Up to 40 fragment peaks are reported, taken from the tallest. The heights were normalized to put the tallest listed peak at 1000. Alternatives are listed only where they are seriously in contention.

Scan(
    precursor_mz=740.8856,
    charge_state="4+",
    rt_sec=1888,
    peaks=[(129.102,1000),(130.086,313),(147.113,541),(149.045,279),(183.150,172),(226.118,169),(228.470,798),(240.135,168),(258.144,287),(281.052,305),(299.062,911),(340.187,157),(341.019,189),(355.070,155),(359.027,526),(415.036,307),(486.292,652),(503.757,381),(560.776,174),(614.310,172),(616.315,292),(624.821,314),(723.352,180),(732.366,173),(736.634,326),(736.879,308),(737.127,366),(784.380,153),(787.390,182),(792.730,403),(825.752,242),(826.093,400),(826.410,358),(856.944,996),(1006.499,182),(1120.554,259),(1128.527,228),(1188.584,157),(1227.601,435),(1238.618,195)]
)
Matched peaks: 147.113 [y1], 486.292 [y4], 856.944 [y15^2], 1006.499 [b8], 503.757 [b8^2], 1120.554 [b9], 560.776 [b9^2], 624.821 [b10^2], 1188.584 [b20^2], 792.730 [b20^3], 825.752 [b21^3], 129.102 [y1-H2O], 130.086 [y1-NH3], 258.144 [y2-H2O], 616.315 [b10-NH3^2], 736.634 [precursor-NH3^4], 340.187 [internal-PLE], 736.879 [precursor-NH3^4 13C], 737.127 [precursor-NH3^4 13C2], 826.093 [b21^3 13C]
What it could be:
  HIRLENNENKPVTNSRDTQEVPLEK	90%
PTMs: none | Chemical formula: C124H206N40O44 | Theoretical neutral mass: 2959.5112 Da | Intensity explained: 56% | Bond coverage: 6 of 24 | Taxon: Homo sapiens | Neutral mass: 2959.513 Da | Residues whose order the peaks leave open: H1-E8, P11-E20, P22-E24

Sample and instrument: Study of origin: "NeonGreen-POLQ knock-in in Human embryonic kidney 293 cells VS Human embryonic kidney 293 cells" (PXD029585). The biological material was derived from Homo sapiens. Sample details: strain: HEK-293T; material: nuclear extract; extract: mNeonGreen-Trap immunoprecipitation. Peptides were produced with trypsin as the protease. Mass spectrometer: Orbitrap Exploris 480. Fragmentation method: HCD.